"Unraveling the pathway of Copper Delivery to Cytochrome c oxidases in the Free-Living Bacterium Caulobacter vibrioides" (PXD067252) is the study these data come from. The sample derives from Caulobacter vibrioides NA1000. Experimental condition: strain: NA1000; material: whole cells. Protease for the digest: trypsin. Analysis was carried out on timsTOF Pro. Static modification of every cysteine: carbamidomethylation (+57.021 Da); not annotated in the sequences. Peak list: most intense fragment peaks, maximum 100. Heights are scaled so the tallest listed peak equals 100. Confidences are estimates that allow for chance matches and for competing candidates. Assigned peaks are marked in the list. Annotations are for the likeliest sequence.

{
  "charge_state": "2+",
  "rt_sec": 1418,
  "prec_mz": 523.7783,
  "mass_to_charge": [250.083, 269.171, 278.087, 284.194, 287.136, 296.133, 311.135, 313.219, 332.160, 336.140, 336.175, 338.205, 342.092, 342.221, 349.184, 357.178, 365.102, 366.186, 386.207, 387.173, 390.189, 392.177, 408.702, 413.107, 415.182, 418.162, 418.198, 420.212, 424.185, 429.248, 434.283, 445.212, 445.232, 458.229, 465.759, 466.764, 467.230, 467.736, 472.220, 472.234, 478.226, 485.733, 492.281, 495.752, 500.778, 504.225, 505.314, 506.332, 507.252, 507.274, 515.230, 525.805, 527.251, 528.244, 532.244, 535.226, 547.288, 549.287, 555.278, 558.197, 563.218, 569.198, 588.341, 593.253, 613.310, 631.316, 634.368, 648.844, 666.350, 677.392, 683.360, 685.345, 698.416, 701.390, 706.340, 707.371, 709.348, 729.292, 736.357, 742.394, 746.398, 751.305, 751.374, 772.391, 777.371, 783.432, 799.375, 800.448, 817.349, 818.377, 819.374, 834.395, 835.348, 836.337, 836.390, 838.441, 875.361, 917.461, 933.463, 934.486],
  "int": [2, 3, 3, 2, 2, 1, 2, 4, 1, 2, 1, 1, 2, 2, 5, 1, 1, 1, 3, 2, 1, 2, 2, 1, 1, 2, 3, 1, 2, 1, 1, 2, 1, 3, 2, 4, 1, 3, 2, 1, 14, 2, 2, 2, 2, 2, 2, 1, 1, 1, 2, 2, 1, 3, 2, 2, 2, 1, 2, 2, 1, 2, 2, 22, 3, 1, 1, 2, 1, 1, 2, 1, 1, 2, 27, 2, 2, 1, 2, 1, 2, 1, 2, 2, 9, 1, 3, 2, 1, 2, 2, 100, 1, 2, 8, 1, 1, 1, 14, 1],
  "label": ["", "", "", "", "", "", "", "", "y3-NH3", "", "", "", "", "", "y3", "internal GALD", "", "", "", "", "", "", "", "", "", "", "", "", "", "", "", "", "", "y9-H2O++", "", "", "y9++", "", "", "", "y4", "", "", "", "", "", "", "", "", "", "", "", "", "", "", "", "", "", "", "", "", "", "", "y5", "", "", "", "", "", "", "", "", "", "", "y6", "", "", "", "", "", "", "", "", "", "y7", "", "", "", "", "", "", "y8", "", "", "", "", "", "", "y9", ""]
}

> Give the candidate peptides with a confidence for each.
{"LVGALDESSR": "99%"}